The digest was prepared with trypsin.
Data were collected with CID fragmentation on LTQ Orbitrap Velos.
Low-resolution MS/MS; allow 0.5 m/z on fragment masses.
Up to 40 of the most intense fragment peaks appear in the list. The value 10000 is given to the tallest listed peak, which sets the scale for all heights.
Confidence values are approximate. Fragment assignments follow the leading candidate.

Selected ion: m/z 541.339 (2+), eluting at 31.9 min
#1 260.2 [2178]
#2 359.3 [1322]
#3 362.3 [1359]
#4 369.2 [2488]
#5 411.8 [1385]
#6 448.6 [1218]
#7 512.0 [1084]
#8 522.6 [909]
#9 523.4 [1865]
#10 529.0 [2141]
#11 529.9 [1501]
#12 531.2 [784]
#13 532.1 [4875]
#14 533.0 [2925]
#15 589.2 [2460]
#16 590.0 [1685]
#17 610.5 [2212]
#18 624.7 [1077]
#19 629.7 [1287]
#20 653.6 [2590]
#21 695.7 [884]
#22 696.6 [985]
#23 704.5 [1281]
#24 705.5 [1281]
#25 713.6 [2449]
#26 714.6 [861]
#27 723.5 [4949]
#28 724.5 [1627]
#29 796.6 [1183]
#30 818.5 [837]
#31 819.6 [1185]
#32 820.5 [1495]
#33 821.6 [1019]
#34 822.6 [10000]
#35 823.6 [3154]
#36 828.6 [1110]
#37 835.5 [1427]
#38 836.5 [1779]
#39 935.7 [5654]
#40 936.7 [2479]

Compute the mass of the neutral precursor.
1080.663 Da [(m/z − 1.00728) × 2].

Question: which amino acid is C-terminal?
K, lysine.

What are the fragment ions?
260.2 (y2 +LK), 359.3 (y3 +V), 713.6 (y6 +QII), 828.6 (y7 +D), 369.2 (b3 +RPD), 610.5 (b5 +QI), 723.5 (b6 +I), 822.6 (b7 +V), 935.7 (b8 +L), 696.6 (y6-NH3), 705.5 (b6-H2O), 532.1 (precursor-H2O^2), 714.6 (y6+i), 724.5 (b6+i), 823.6 (b7+i), 936.7 (b8+i)

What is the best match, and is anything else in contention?
1) RPDQIIVLK [99%]

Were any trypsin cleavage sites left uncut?
No, none.

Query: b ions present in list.
b3, b5, b6, b7 and b8.

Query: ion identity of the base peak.
The signal at m/z 822.6 corresponds to b7, namely the first 7 residues (RPDQIIV), charge 1+.